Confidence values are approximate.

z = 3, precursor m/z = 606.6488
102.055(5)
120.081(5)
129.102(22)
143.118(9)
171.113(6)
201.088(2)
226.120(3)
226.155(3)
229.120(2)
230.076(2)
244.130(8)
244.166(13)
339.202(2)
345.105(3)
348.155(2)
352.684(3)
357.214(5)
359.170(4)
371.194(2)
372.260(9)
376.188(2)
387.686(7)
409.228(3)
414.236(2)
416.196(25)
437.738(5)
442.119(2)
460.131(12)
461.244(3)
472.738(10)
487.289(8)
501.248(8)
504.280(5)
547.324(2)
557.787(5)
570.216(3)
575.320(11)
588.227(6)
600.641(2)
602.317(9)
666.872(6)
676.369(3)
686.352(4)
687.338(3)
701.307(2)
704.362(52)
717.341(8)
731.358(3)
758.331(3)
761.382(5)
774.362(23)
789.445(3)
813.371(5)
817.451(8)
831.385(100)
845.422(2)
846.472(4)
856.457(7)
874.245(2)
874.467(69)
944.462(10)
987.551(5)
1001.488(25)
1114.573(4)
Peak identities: 244.17 (y2 +PK); 372.26 (y3 +K); 487.29 (y4 +D); 602.32 (y5 +D); 717.34 (y6 +D); 774.36 (y7 +G); 387.69 (y7(2+)); 831.39 (y8 +G); 416.20 (y8(2+)); 944.46 (y9 +L); 472.74 (y9(2+)); 1001.49 (y10 +G); 501.25 (y10(2+)); 1114.57 (y11 +L); 557.79 (y11(2+)); 731.36 (y14(2+) +FAE); 845.42 (y16(2+) +DI); 244.13 (b2 +KD); 357.21 (b3 +I); 504.28 (b4 +F); 575.32 (b5 +A); 704.36 (b6 +E); 352.68 (b6(2+)); 817.45 (b7 +L); 409.23 (b7(2+)); 874.47 (b8 +G); 437.74 (b8(2+)); 987.55 (b9 +L); 129.10 (y1-18); 226.16 (y2-18); 813.37 (y8-18); 226.12 (b2-18); 339.20 (b3-18); 686.35 (b6-18); 687.34 (b6-17); 856.46 (b8-18); 547.32 (a5); 676.37 (a6); 846.47 (a8); 600.64 (precursor-18(3+)); 143.12 (internal LG-28); 171.11 (internal LG); 201.09 (internal AE); 229.12 (internal DI); 230.08 (internal GGD); 345.11 (internal GGDD); 348.16 (internal FAE); 371.19 (internal AELG); 376.19 (internal DIF); 102.06 (imm E); 120.08 (imm F)
Peptide candidates:
* KDIFAELGLGGDDDKPK | near certain, 99%
Formula: C80H128N20O28; From protein: Small ribosomal subunit protein uS11 (rpsK, B2UNG4); Protein's organism: Akkermansia muciniphila; Measured neutral mass: 1816.925 Da; Order not shown by the fragments: P16-K17

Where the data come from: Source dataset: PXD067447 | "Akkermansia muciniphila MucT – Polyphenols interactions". Species: Akkermansia muciniphila ATCC BAA-835. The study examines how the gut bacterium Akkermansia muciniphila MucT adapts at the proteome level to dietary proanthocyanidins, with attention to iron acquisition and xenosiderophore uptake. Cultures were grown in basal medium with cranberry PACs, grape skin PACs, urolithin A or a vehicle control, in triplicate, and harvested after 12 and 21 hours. The proteins underwent trypsin digestion. Tandem mass spectra were obtained on Orbitrap Exploris 480 by means of HCD fragmentation.